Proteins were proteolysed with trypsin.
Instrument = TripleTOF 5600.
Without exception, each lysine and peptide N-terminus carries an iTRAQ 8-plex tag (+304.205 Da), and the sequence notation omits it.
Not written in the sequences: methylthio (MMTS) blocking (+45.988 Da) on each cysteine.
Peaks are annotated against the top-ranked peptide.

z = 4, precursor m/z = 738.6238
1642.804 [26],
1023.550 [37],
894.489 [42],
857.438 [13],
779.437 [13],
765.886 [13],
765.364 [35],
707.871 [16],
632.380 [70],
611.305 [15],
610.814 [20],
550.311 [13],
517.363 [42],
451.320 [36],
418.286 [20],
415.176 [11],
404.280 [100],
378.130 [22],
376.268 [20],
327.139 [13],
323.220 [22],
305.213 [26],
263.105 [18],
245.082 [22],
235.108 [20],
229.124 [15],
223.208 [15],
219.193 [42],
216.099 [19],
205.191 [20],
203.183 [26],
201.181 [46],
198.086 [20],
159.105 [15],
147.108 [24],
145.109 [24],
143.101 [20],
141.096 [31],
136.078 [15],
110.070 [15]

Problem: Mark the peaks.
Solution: 451.320 -> y1 +K, 550.311 -> y6^2+, 707.871 -> y9^2+ +DAE, 765.364 -> y10^2+ +D, 1642.804 -> y11 +L, 857.438 -> y12^2+ +A, 404.280 -> b1 +V, 517.363 -> b2 +I, 632.380 -> b3 +D, 894.489 -> b5 +FD, 1023.550 -> b6 +E, 198.086 -> int NT-18, 216.099 -> int NT, 235.108 -> int SF, 263.105 -> int DF, 378.130 -> int DFD, 305.213 -> tag ion

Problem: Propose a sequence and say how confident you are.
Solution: VIDFDENTALDDAEEESFRK
Conf.: very high

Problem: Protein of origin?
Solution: Reticulocalbin-2 (RCN2, Q14257), residues 130 to 149.